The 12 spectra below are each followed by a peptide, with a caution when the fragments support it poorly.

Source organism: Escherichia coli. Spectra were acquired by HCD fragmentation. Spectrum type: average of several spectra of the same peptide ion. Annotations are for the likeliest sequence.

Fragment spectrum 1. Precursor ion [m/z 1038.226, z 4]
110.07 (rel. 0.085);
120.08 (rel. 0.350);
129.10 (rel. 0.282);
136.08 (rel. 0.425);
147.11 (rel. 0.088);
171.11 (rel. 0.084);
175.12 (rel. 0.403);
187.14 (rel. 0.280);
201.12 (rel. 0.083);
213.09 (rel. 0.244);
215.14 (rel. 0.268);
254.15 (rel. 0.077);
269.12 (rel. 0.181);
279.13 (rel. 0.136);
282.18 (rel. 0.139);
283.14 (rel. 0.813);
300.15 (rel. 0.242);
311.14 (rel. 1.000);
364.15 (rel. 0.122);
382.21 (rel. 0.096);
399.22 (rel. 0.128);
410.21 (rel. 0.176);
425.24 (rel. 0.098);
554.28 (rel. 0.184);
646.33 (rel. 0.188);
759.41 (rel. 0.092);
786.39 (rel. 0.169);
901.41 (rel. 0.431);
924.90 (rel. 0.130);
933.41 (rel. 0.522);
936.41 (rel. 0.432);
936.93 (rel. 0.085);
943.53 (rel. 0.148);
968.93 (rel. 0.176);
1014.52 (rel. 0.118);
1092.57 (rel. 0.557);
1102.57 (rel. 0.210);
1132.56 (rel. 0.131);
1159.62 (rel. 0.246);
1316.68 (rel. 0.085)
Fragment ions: y1 +R at 175.12; y7 at 936.41; y15++ at 933.41; y16++ +A at 968.93; b2 +YF at 311.14; b3 +V at 410.21; y15-CH4SO++ at 901.41; y15-NH3++ at 924.90; y16-CH4SO++ at 936.93; a2 at 283.14; a3 at 382.21; internal GL at 171.11; internal LT-CO at 187.14; internal LS at 201.12; internal PD at 213.09; internal LT at 215.14; internal PGN at 269.12; internal LAP at 282.18; internal PDVL at 425.24; internal PDVLE at 554.28; H immonium at 110.07; F immonium at 120.08; Y immonium at 136.08
Match: YFVPDVLETC[Carbamidomethyl]Q[Deamidated]LSM[Oxidation]GLTELAPGNLWNTM[Oxidation]PC[Carbamidomethyl]HTHER
Estimated probability: 60%
Next best: none in contention

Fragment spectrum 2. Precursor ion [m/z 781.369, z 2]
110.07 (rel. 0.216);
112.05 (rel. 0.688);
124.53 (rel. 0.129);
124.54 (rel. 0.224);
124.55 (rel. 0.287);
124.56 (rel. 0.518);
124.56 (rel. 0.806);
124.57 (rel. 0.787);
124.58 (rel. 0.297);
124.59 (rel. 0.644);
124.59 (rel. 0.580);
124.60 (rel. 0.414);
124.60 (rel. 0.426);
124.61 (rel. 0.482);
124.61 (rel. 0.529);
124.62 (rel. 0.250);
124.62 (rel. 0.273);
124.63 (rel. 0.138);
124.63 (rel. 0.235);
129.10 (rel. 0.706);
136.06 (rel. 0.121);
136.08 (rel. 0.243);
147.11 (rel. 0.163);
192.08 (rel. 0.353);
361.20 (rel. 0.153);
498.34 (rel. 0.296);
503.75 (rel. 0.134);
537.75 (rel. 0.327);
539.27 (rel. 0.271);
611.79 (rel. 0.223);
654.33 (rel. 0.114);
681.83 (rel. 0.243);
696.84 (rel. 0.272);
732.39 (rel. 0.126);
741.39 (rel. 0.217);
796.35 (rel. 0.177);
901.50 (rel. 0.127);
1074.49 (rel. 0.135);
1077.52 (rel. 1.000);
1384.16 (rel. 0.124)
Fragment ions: y1 +K at 147.11; y1-H2O at 129.10; precursor-H3PO4++ at 732.39; H immonium at 110.07; Y immonium at 136.08
Match: VYYHH[Phospho]TGHIGGIK
Estimated probability: 60%
Next best: none in contention

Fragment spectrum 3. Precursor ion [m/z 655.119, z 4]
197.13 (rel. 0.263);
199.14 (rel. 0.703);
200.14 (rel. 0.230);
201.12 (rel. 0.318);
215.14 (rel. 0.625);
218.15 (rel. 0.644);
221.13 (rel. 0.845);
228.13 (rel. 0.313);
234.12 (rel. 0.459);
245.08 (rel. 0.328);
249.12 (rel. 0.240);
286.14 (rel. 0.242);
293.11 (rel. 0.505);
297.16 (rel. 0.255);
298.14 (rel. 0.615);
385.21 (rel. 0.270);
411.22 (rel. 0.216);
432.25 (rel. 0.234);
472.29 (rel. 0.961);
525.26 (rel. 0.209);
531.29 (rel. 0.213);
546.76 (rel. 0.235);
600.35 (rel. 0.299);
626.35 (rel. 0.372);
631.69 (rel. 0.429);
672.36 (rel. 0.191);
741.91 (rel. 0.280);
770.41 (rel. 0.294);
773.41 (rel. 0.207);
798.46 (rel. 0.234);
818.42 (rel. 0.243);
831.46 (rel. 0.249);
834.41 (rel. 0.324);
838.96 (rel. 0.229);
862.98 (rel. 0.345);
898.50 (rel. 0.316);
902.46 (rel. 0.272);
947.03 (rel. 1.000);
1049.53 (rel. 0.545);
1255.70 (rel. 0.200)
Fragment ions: y2 +AK at 218.15; y6 at 672.36; y11 at 1255.70; y13++ +NI at 741.91; y14++ +I at 798.46; y15++ +Q[Deamidated] at 862.98; y16++ +A at 898.50; y17++ +P at 947.03; y17+++ at 631.69; b2 +VV at 199.14; b4 +AD at 385.21; b7 +IAG at 626.35; y2-H2O at 200.14; y2-NH3 at 201.12; internal AGV at 228.13; internal VAD at 286.14; internal PAQ[Deamidated] at 298.14; internal PAQ[Deamidated]I at 411.22; internal PAQ[Deamidated]IN at 525.26
Match: VVADIAGVPAQ[Deamidated]INIAEVRKPELDAK
Estimated probability: 85%
Next best: none in contention
Modified residues: deamidation on Q11 | Explained intensity: 48% | Bond coverage: 11 of 24

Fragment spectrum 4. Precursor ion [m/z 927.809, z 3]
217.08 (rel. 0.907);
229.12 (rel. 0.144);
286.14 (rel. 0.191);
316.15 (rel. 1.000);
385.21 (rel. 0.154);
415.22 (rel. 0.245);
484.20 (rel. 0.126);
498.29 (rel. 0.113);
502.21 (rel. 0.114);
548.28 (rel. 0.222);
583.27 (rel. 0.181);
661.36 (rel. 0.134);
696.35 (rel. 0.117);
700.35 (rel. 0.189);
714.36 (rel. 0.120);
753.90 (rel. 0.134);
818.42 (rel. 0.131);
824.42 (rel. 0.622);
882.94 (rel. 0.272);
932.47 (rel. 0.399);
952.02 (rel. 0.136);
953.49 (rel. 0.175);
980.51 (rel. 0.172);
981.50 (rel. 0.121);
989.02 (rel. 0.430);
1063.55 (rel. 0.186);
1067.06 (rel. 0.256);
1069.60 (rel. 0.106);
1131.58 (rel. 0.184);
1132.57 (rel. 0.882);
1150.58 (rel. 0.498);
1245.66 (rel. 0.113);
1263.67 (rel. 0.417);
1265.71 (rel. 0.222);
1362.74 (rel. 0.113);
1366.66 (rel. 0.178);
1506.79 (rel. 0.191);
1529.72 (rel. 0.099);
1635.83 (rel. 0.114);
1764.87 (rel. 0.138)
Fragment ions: y10 at 1069.60; y12 +PV at 1265.71; y17++ at 952.02; b22-NH3++ at 1245.66
Match: YDSIVWN[Deamidated]PITYYPVPKPSTQVGQK
Estimated probability: 60%
Next best: none in contention

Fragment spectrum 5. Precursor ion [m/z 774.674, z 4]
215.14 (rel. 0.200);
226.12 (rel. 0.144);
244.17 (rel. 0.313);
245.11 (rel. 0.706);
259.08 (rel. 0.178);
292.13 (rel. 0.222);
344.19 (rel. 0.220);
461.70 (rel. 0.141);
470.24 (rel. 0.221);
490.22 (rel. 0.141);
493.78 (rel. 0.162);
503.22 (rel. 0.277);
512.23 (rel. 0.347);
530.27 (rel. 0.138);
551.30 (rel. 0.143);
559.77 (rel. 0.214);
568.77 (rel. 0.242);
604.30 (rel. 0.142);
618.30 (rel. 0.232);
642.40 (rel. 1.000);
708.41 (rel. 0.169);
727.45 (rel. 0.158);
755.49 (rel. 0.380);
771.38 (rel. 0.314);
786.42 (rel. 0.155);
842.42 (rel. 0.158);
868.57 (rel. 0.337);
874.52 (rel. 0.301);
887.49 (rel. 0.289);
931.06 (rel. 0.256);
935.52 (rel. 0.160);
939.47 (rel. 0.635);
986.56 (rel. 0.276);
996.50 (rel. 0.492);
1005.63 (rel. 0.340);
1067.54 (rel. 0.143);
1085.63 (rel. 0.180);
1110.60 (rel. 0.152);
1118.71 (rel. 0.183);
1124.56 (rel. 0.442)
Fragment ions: y6 at 642.40; y7 +I at 755.49; y8 +L at 868.57; y9 +H at 1005.63; y10 +L at 1118.71; y16++ at 874.52; y17++ +I at 931.06; y27+++ at 935.52; b2 +YQ at 292.13; b9++ at 461.70; b10++ +T at 512.23; b11++ +L at 568.77; b12++ +V at 618.30; b10-H2O++ at 503.22; b11-H2O++ at 559.77; internal TL at 215.14
Match: YQGGHNAGHTLVIN[Deamidated]GEKTVLHLIPSGILR
Estimated probability: 90%
Next best: none in contention
Modified residues: deamidation on N14 | Explained intensity: 44% | Bond coverage: 11 of 28

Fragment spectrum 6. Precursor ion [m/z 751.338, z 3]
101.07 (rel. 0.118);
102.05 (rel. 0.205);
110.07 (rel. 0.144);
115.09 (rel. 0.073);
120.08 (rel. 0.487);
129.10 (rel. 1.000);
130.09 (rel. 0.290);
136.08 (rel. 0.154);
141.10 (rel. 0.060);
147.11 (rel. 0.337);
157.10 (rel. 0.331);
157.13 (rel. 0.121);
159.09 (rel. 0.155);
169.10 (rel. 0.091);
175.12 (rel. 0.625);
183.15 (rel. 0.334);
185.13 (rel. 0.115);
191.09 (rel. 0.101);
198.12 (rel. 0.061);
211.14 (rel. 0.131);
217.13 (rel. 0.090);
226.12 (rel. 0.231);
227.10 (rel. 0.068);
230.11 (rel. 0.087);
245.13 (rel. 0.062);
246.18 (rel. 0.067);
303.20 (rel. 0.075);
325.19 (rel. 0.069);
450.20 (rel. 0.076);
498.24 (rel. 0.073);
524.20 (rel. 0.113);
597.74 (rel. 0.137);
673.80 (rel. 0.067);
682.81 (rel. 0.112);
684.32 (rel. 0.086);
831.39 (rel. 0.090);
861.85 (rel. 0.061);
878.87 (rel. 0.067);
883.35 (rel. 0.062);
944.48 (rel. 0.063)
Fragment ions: y1 +K at 147.11; y2 +V at 246.18; y3 +G at 303.20; y15++ at 878.87; b2 +GV at 157.10; y1-NH3 at 130.09; a2 at 129.10; internal PI-CO at 183.15; internal PI at 211.14; internal EP at 227.10; E immonium at 102.05; F immonium at 120.08; Y immonium at 136.08; W immonium at 159.09
Match: GVEPIYETMPGWSESTFGVK + a potassium ion in place of a proton (+37.956 Da) (site open)
Estimated probability: 90%
Next best: none in contention

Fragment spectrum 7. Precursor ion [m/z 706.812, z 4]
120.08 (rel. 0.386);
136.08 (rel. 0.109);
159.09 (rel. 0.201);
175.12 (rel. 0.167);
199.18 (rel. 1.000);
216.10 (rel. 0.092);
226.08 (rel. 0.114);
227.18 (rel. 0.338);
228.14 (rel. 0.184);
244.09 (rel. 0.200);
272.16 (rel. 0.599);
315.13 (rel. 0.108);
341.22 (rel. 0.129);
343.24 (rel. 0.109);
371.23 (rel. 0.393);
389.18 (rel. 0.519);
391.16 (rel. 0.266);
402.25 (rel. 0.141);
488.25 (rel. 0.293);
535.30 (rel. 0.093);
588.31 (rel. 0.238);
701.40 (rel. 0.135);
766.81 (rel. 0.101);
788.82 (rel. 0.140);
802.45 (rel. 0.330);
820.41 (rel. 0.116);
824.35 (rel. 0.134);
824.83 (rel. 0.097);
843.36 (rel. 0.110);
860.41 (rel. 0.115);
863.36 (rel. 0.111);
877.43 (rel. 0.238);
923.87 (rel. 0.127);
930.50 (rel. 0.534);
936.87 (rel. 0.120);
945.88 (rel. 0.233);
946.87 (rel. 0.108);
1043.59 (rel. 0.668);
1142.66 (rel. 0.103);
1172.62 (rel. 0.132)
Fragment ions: y1 +R at 175.12; y4 +FNV at 535.30; y7 +NGN at 820.41; y8 +G at 877.43; b7 at 843.36; y8-NH3 at 860.41; F immonium at 120.08; Y immonium at 136.08; W immonium at 159.09
Match: YWHNGGQWNDDAELNFGNGNFNVR
Estimated probability: 60%
Next best: none in contention

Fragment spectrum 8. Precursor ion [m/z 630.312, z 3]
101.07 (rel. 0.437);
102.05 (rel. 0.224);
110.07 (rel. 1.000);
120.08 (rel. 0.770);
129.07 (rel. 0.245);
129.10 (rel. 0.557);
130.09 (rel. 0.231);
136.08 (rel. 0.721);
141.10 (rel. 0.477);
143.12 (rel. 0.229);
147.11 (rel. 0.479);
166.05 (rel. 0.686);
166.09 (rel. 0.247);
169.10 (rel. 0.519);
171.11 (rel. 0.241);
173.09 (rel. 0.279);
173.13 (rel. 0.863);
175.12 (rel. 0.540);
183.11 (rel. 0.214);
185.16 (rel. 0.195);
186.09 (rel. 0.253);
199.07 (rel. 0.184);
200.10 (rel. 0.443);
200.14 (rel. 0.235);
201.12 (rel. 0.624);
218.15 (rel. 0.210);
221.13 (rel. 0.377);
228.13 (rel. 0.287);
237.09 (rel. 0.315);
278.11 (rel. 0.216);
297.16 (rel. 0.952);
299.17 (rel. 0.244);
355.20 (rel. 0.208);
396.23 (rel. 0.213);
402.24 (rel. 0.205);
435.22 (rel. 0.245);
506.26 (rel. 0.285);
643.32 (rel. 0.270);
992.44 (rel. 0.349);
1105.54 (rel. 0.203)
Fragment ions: y1 +K at 147.11; y4 +NSS at 435.22; y5 +A at 506.26; y6 +H at 643.32; y9 +DFS at 992.44; y10 +I at 1105.54; b4 at 355.20; y1-H2O at 129.10; y1-NH3 at 130.09; internal PAQ at 297.16; internal AQV at 299.17; internal PAQV at 396.23; Q immonium at 101.07; H immonium at 110.07; F immonium at 120.08
Match: AG[Oxidation]LPAQVMIDFSHANSSK
Estimated probability: 90%
Next best: none in contention
Modified residues: oxidation on G2 | Explained intensity: 42% | Bond coverage: 7 of 17

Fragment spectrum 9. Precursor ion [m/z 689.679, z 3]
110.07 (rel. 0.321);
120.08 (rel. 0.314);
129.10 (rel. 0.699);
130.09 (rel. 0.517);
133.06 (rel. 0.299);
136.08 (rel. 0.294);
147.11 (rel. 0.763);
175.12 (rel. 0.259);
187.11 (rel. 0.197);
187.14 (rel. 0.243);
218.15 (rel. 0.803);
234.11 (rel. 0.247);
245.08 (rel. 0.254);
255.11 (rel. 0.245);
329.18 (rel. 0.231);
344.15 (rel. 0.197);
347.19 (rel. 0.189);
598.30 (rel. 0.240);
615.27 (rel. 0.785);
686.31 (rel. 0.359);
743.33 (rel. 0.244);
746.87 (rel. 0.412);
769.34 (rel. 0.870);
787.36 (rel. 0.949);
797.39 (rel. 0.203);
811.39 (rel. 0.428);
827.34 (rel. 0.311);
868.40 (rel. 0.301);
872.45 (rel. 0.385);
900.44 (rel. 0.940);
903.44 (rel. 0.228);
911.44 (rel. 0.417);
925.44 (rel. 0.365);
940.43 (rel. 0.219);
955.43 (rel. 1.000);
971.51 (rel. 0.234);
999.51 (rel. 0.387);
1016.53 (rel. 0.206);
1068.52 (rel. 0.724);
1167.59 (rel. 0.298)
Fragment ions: y1 +K at 147.11; y2 +A at 218.15; y3 +E at 347.19; y7 at 769.34; y8 +V at 868.40; y9 +S at 955.43; y10 +L at 1068.52; y11 +V at 1167.59; b5 at 615.27; b6 +A at 686.31; b7 +T at 787.36; b8 +L at 900.44; b9 +V at 999.51; b14++ at 746.87; b15++ +E at 811.39; b17++ +VE at 925.44; y1-H2O at 129.10; y1-NH3 at 130.09; y3-H2O at 329.18; b2-NH3 at 255.11; a8 at 872.45; a9 at 971.51; internal SV at 187.11; internal ED at 245.08; internal VED at 344.15
Match: DRVEDATLVLSVGDEVEAK with a sodium ion in place of a proton (+21.982 Da); the site is not settled
Estimated probability: 99%
Next best: none in contention

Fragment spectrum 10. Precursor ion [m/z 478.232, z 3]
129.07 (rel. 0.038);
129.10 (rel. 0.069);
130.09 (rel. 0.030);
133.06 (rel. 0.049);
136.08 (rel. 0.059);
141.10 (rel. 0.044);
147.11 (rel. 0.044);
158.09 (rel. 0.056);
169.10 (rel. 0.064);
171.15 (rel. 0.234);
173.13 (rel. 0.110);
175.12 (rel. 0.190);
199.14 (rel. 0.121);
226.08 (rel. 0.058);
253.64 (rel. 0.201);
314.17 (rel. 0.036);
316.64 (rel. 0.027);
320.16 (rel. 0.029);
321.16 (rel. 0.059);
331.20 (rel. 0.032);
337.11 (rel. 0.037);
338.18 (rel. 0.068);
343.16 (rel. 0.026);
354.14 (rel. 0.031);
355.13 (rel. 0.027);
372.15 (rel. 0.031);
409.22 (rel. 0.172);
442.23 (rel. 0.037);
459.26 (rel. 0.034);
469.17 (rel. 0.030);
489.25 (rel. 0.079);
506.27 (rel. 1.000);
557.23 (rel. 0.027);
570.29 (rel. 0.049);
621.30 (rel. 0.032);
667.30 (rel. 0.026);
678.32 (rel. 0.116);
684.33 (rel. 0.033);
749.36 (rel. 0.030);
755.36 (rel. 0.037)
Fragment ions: y1 +R at 175.12; y2 +Y at 338.18; y3 +A at 409.22; y4 +P at 506.27; y4++ at 253.64; y5 +D at 621.30; y6 +G at 678.32; y7 +A at 749.36; y12++ at 667.30; b2 +VV at 199.14; b3 +D at 314.17; b4 +Q at 442.23; b5 +Q at 570.29; b6 +N at 684.33; b7 +A at 755.36; y1-NH3 at 158.09; y2-NH3 at 321.16; y4-NH3 at 489.25; a2 at 171.15; internal AG at 129.07; internal PA-CO at 141.10; internal PA at 169.10; internal VDQ at 343.16; internal DQQ at 372.15; Y immonium at 136.08
Match: VVDQQNAGDPAYR
Estimated probability: 99%
Next best: none in contention
Modified residues: none | Explained intensity: 82% | Bond coverage: 12 of 12

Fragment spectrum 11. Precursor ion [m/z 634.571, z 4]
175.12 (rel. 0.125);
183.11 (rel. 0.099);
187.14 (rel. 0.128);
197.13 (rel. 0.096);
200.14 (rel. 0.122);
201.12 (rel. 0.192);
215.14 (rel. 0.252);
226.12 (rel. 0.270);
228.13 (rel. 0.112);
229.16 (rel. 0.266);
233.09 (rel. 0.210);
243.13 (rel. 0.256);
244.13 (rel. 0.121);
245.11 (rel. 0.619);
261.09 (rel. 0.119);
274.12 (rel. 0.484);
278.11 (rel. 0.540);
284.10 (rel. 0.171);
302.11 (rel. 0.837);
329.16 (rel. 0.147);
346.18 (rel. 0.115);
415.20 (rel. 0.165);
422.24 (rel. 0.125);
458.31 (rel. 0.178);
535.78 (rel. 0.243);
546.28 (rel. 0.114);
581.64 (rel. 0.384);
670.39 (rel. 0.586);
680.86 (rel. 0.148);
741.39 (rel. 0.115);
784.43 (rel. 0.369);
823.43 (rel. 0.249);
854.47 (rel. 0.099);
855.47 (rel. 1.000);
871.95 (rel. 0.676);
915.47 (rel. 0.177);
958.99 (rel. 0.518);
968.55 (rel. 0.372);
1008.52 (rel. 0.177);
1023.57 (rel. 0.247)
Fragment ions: y1 +R at 175.12; y4 +HYA at 546.28; y11++ at 680.86; y14++ +GLD at 823.43; y15++ +P at 871.95; y15+++ at 581.64; y16++ +S at 915.47; y17++ +S at 958.99; y18++ +V at 1008.52; b2 +YN at 278.11; y5-H2O++ at 329.16; y7-H2O++ at 415.20; b2-NH3 at 261.09
Match: YNLEVSSPGLDRPLFTAEHYAR
Estimated probability: 90%
Next best: none in contention
Modified residues: none | Explained intensity: 32% | Bond coverage: 9 of 21

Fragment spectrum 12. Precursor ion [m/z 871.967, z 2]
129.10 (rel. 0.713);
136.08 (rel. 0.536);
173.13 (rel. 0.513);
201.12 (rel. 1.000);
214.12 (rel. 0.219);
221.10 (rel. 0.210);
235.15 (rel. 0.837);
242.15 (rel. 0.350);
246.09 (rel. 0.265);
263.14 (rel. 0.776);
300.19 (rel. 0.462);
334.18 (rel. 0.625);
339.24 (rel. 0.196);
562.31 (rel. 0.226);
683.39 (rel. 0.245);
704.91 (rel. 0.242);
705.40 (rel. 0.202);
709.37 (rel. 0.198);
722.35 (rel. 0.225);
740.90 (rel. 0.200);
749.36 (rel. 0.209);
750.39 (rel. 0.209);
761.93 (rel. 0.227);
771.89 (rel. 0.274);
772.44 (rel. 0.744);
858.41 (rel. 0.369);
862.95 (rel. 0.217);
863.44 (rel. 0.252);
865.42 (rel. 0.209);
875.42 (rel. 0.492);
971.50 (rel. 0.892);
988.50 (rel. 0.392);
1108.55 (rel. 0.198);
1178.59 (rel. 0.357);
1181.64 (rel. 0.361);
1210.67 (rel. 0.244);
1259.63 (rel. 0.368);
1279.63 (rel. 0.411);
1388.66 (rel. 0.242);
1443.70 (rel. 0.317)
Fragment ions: y2 +MA at 221.10; y5 +KVN at 562.31; y7 +PL at 772.44; y11 at 1210.67; y14++ +AAQ at 740.90; b2 +VY at 263.14; b3 +A at 334.18; b8 at 858.41; b9 +L at 971.50; b11 +PL at 1181.64; b13++ +KV at 704.91; b14++ +N at 761.93; a2 at 235.15; internal VN at 214.12; internal NM at 246.09; internal PLK at 339.24; internal PLKVNM at 683.39; Y immonium at 136.08; b13++ 13C at 705.40
Match: VYAAQSTHLPLKVNMA
Estimated probability: 99%
Next best: none in contention
Modified residues: none | Explained intensity: 50% | Bond coverage: 8 of 15